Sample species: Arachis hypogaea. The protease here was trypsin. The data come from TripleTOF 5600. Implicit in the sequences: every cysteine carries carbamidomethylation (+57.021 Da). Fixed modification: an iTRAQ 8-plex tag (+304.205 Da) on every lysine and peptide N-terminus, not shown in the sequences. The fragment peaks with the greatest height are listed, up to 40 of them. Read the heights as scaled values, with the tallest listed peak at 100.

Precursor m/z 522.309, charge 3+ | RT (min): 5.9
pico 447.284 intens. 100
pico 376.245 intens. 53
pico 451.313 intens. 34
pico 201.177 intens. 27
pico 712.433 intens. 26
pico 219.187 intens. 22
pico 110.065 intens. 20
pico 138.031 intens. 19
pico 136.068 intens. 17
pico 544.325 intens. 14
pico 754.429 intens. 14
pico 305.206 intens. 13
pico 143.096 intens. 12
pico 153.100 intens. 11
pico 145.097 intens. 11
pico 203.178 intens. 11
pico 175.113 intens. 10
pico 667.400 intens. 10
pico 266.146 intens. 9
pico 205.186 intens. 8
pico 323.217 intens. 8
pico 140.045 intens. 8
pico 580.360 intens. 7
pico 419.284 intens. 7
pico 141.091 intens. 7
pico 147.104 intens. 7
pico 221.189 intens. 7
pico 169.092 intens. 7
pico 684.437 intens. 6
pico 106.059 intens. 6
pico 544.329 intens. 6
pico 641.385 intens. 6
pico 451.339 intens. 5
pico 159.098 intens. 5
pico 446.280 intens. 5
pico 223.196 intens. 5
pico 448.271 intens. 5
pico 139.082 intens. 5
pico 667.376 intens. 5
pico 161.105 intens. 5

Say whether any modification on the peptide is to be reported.
Negative.

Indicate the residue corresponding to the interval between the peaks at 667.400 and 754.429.
Observed difference: 87.029. Matching residue: serine (S). Residue mass: 87.032.

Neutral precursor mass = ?
In daltons, 1563.905, from (m/z − 1.00728) × 3.

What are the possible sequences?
{"AAPPAVSSEK": "99%"}

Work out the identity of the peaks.
447.284	b2
376.245	b1
451.313	y1
712.433	b5
754.429	y4
667.400	y3
266.146	int APP
580.360	y2
419.284	a2
544.329	b3
641.385	b4

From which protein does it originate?
MI domain-containing protein (Ahy_A01g001384, A0A445EN38), residues 615 to 624 (not unique: other genes encoding it, 1).

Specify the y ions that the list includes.
y1, y2, y3 and y4.

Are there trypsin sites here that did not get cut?
Missed sites: 0.